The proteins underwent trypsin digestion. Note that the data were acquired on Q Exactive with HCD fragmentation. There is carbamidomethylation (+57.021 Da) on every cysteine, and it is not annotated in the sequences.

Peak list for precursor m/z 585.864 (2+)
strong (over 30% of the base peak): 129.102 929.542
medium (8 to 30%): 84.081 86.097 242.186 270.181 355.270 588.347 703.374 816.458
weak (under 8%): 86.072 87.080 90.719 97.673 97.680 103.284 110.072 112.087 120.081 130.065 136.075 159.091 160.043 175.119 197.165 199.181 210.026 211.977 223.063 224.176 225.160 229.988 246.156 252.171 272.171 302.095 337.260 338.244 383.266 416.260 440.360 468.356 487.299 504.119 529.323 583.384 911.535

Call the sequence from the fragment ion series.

With m/z 585.864 and charge 2+, the precursor has a neutral mass of 1169.713 Da.

With water plus a proton (19.018) as the starting point, the y ladder from the C-terminus reads:
y1 175.119: +156.101 = R
y2 246.156: +71.037 = A
y4 416.260: +170.104 = possibly A + V, or G + L/I (order not shown)
y5 487.299: +71.039 = A
y6 588.347: +101.048 = T
y7 703.374: +115.027 = D
y8 816.458: +113.084 = L/I
y9 929.542: +113.084 = L/I
From the final y ion to the full peptide (MH+): 241.18 = possibly K + L/I (order not shown)

b ions in order from the N-terminus, measured from a proton (1.007):
b2 242.186: +241.179 = possibly K + L/I (order not shown)
b3 355.270: +113.084 = L/I
b4 468.356: +113.086 = L/I
b5 583.384: +115.028 = D

Putting the steps together: <241.179>LLDTA<170.104>AR. This is not a full sequence. L = Leu or Ile.

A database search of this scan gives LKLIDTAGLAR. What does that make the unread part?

LK weighs 241.179, for the gap of 241.179.
GL weighs 170.106, for the gap of 170.104.
The whole peptide comes to 1169.713 Da, against 1169.713 measured.

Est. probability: 99%
Assignments: y9+ = 929.542, y8+ = 816.458, b2+ = 242.186, y7+ = 703.374, y6+ = 588.347, imm(K-NH3) = 84.081, imm(L/I) = 86.097, b3+ = 355.270, y1+ = 175.119, b3-H2O+ = 337.260, y10++ = 529.323, y4+ = 416.260, y5+ = 487.299, b2-NH3+ = 225.160, b5+ = 583.384, b4+ = 468.356, a4+ = 440.360, b3-NH3+ = 338.244, b2-H2O+ = 224.176, y9-H2O+ = 911.535, imm(R-NH3) = 112.087, y2+ = 246.156